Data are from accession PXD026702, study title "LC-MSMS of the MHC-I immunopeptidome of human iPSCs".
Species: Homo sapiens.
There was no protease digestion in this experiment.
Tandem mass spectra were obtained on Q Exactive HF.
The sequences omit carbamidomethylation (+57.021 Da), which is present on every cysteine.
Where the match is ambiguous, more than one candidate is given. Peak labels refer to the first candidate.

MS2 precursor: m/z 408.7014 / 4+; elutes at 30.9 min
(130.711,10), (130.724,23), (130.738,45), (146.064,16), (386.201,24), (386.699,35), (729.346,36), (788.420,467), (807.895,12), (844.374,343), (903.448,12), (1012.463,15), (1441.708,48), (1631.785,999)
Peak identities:
788.420: y7
903.448: y8 +D
729.346: b5
844.374: b6 +D
1012.463: b8 +PA
386.201: y7-NH3²⁺
1441.708: y12-NH3
146.064: a1
1631.785: prec
Suggested sequence: [Acetyl]-MQRRDDPAARMSR (prob. 0.90)
Elemental formula: C63H110N26O21S2
Precursor mass error: -0.9 ppm
Intensity explained: 94%
Bonds covered: 3 of 12
Source protein: KH domain-containing, RNA-binding, signal transduction-associated protein 1 (KHDRBS1, Q07666)
Observed mass: 1630.776 Da
Stretches of unproven order: M1-D5, P7-A8, A9-R13